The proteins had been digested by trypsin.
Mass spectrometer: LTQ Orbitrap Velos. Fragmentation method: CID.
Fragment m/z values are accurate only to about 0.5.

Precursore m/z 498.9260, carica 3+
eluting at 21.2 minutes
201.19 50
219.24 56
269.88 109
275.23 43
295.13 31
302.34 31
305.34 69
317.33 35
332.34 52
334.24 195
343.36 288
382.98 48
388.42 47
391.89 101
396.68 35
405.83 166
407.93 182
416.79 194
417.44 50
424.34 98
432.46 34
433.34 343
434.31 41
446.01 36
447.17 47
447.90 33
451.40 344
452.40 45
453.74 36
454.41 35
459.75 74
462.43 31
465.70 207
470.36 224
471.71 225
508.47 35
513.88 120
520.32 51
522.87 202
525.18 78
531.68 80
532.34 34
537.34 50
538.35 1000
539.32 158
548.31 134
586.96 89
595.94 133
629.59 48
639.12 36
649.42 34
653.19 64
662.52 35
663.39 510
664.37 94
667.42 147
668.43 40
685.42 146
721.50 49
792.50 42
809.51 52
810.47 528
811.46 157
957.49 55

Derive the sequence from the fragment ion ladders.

Precursor m/z = 498.9260, charge = 3+, neutral mass = 1493.756 Da.

From a start of water plus a proton (19.018), the y ions read from the C-terminal end:
y1 451.40: +432.38 = K(+304.21)
y2 538.35: +86.95 = S
y3 685.42: +147.07 = possibly F, or M(+15.99)
Last y -> MH+ (whole peptide): 809.34 = a gap (residues unknown)

We read the b series from the N-terminus, starting from a proton (1.007):
b1 433.34: +432.33 = Q with the terminal +304.21
b2 548.31: +114.97 = D
b3 663.39: +115.08 = D
b4 810.47: +147.08 = F
b5 957.49: +147.02 = possibly F, or M(+15.99)
Difference between MH+ less water and the last b ion: 519.26 = possibly K(+304.21) + S

Together the steps give (itraq8)-QDDF<147.02>SK(itraq8), with each open stretch written as its mass.

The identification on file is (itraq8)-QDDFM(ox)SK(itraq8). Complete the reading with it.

The gap of 147.02 is M(ox), calculated 147.035.
Whole peptide: calculated 1493.765 Da, measured 1493.756.

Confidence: high
Assignments:
451.40,y1
538.35,y2
269.88,y2++
685.42,y3
343.36,y3++
416.79,y4++
531.68,y6++
433.34,b1
548.31,b2
663.39,b3
810.47,b4
405.83,b4++
957.49,b5
667.42,y3-H2O
407.93,y4-H2O++
470.36,b5-H2O++
513.88,b6-H2O++
522.87,b6++ or y6-H2O++
452.40,y1 M+1
539.32,y2 M+1
664.37,b3 M+1
811.46,b4 M+1